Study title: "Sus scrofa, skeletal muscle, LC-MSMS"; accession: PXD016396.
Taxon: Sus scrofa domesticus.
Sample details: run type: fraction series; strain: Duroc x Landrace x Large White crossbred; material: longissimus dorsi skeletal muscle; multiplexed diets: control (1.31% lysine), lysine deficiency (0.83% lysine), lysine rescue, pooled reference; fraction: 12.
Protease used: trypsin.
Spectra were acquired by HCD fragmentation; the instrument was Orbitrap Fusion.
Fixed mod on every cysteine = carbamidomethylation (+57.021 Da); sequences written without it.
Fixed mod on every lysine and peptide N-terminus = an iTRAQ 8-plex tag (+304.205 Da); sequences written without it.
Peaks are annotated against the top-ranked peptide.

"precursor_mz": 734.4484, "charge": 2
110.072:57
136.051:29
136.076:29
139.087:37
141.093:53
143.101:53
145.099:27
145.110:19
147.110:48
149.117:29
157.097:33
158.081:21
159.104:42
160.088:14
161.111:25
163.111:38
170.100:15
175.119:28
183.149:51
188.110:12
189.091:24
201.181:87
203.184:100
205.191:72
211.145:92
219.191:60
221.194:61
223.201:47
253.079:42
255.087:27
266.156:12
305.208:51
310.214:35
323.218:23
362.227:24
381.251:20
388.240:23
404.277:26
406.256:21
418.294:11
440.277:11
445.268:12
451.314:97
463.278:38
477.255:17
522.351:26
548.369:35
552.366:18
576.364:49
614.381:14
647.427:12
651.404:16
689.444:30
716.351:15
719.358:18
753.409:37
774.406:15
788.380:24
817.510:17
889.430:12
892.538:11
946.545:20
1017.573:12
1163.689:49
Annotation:
* 305.208 = tag ion
* 406.256 = b1+
* 445.268 = b2-H2O+
* 451.314 = y1+
* 463.278 = b2+
* 522.351 = y2+
* 548.369 = a3+
* 576.364 = b3+
* 689.444 = b4+
* 817.510 = b5+
* 892.538 = y5+
* 946.545 = b6+
* 1017.573 = b7+
Best match: TGILQEAK
Confidence: almost certain, 99%
Modified residues: only the fixed ones
Formula: C51[13C]14H114N16[15N]2O19
Calculated mass: 1466.8918 Da
Precursor error: -6.5 ppm
From protein: Synaptopodin-2 (SYNPO2, A0A4X1V8J5)
Protein positions: 678-685
Species: Sus scrofa